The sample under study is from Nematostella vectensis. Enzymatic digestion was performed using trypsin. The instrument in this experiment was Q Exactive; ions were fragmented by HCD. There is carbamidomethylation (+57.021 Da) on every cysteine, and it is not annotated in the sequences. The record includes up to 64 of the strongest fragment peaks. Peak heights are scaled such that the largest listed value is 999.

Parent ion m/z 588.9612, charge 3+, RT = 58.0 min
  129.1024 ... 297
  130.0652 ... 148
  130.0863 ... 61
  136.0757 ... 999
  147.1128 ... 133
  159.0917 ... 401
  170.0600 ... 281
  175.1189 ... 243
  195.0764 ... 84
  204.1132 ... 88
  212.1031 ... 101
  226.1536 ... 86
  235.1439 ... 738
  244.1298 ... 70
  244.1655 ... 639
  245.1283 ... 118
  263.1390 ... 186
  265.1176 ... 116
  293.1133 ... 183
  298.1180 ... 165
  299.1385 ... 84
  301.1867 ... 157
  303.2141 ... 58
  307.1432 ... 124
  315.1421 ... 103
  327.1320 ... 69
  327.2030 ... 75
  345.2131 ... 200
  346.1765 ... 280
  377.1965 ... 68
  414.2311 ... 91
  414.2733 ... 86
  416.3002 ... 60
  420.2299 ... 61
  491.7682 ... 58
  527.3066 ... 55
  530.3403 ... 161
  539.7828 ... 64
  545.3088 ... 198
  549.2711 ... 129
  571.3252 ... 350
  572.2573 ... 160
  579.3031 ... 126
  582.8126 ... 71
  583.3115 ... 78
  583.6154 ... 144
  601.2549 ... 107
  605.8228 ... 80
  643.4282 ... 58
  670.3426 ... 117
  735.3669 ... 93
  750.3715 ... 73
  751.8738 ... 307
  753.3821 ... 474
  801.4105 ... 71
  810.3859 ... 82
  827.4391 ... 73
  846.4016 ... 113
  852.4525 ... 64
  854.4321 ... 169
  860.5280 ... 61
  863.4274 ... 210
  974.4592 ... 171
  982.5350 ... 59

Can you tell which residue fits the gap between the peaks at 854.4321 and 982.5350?
The gap comes to 128.1029. The residue that fits is lysine (K), residue mass 128.0950.

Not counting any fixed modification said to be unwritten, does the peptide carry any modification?
No, nothing to report.

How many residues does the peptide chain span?
14 residues.

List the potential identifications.
  YVYELDKTPACHLR (very strong)

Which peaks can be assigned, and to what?
136.08 is imm(Y); 175.12 is y1; 235.14 is a2; 245.13 is b2-H2O; 263.14 is b2; 327.20 is int(KTP); 377.20 is y6++; 491.77 is y8++; 605.82 is y10++; 670.34 is y11++; 751.87 is y12++; 753.38 is y6; 801.41 is y13++; 854.43 is y7; 982.54 is y8

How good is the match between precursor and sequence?
Theoretical m/z 588.9628; mass error -2.7 ppm.

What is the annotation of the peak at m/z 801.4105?
What appears at m/z 801.4105 is y13++, namely the last 13 residues (VYELDKTPACHLR), charge 2+.

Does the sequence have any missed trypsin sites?
1, after K7.

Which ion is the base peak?
The ion at m/z 136.0757 is imm(Y), corresponding to the immonium ion of tyrosine.